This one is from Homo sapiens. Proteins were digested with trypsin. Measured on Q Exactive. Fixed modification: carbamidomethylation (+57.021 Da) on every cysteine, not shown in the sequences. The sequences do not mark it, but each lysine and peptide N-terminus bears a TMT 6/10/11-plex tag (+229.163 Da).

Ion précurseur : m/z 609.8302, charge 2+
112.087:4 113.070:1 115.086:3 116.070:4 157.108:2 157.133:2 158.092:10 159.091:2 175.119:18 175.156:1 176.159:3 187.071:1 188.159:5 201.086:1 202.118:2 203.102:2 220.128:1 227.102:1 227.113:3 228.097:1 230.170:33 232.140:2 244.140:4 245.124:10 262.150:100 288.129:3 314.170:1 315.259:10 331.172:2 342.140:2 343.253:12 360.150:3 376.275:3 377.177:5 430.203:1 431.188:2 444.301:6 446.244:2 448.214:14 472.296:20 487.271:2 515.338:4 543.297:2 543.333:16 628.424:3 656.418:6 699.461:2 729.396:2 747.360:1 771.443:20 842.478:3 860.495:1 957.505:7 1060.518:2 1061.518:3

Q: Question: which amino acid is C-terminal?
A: That is arginine (R).

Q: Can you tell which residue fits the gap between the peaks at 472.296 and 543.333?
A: Subtraction gives 71.037, which matches the residue mass of alanine (A) (71.037).

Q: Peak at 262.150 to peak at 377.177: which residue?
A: The interval measures 115.027 and matches asparagine (N) with deamidation, residue mass 115.027.

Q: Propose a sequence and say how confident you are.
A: LEALDAN(+0.98)SR
Confidence: 99%

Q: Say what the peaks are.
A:
112.087	immonium R-NH3
157.108	y1-H2O
158.092	y1-NH3
175.119	y1
187.071	DA internal
201.086	EA internal
230.170	intact tag
244.140	y2-H2O
245.124	y2-NH3
262.150	y2
314.170	EAL internal
315.259	a1
343.253	b1
360.150	y3-NH3
377.177	y3
430.203	y4-H2O
431.188	y4-NH3
444.301	a2
448.214	y4
472.296	b2
515.338	a3
543.333	b3
628.424	a4
656.418	b4
747.360	y7
771.443	b5
842.478	b6
957.505	b7

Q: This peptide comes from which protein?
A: Clathrin light chain A (CLTA, P09496), residues 121 to 129.

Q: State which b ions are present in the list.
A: b1, b2, b3, b4, b5, b6 and b7.

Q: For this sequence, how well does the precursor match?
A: We calculate m/z 609.8300, so the error is +0.3 ppm.

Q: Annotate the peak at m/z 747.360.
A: m/z 747.360, ion y7, the last 7 residues (ALDANSR), charge 1+.